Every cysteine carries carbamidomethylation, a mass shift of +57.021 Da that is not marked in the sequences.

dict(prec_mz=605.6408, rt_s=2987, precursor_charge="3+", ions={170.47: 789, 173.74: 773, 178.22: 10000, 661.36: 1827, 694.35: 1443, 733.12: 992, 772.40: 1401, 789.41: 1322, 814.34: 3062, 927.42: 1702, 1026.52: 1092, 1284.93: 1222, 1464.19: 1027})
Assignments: {"661.36": "y5", "789.41": "y6", "814.34": "b7", "927.42": "b8", "772.40": "y6-NH3"}
Possible peptides:
* CPQVEEAIVQSGQK[GG]K 85%
Modified residues: a diglycine remnant of ubiquitin on K14; Calculated mass: 1813.8992 Da; Explained intensity: 35%; Observed mass: 1813.901 Da; Order not shown by the fragments: C1-A7, S11-K15

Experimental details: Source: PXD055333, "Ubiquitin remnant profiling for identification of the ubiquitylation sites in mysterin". Species: Homo sapiens. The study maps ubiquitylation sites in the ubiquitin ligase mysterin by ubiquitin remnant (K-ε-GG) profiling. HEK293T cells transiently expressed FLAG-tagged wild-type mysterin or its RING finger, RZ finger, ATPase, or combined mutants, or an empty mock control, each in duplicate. Sample details: strain: HEK293T; material: cells; extract: K-ε-GG ubiquitin remnant peptide enrichment. The protease here was trypsin. MS/MS on Orbitrap Fusion Lumos, fragmentation by HCD.